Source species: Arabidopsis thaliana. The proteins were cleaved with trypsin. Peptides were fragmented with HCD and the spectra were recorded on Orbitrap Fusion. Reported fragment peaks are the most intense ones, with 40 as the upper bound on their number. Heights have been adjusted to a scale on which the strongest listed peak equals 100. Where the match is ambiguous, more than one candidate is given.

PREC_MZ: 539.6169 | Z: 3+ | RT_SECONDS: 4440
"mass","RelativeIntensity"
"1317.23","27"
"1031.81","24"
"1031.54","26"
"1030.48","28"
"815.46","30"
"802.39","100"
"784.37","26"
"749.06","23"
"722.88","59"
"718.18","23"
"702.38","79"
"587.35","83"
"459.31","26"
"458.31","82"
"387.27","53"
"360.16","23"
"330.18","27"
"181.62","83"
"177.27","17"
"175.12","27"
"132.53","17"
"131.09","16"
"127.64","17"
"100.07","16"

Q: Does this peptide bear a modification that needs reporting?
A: No modifications to list.

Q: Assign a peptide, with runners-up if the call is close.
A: {"ATNRPFDLDEAVIR": "99%"}

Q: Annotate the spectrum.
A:
802.39 → b7
587.35 → y5
458.31 → y4
702.38 → y6
722.88 → y12^2
387.27 → y3
815.46 → y7
1030.48 → b9
175.12 → y1
784.37 → b7-H2O
360.16 → PFD internal